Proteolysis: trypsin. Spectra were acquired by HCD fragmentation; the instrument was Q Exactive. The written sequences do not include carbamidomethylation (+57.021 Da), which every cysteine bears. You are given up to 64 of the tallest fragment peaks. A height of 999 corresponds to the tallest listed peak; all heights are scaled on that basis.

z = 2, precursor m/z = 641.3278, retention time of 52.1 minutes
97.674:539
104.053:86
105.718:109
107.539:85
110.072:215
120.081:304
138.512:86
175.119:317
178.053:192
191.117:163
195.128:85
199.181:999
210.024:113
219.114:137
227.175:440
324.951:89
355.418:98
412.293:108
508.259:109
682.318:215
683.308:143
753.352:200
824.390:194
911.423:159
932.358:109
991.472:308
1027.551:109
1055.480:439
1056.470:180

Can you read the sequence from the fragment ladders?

The 2+ precursor at m/z 641.3278 corresponds to a neutral mass of 1280.641 Da.

y-ion series, C-terminus onward, starting at 19.018 (water plus a proton):
y1 175.119: +156.101 = R
y ion 508.259: +333.140 = a gap that could be F + W
y ion 682.318: +174.059 = possibly S + S
y ion 753.352: +71.034 = A
y ion 824.390: +71.038 = A
y ion 911.423: +87.033 = S
y ion 1055.480: +144.057 = a gap that could be G + S
From the final y ion to the full peptide (MH+): 226.17 = possibly L/I + L/I

Putting the steps together: <gap 226.17><gap 144.057>SAA<gap 174.059><gap 333.140>R. This is not a full sequence.

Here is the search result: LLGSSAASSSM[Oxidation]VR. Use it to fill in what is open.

The gap of 226.17 is LL, calculated 226.168.
The gap of 144.057 is GS, calculated 144.053.
The gap of 174.059 is SS, calculated 174.064.
The gap of 333.140 is SM[Oxidation]V, calculated 333.136.
The whole peptide comes to 1280.639 Da, against 1280.641 measured.

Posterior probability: 0.99
Annotated peaks:
m/z 104.053: immonium M
m/z 175.119: y1
m/z 199.181: a2
m/z 227.175: b2
m/z 508.259: y4
m/z 682.318: y6
m/z 753.352: y7
m/z 824.390: y8
m/z 911.423: y9
m/z 991.472: y11-CH4SO
m/z 1055.480: y11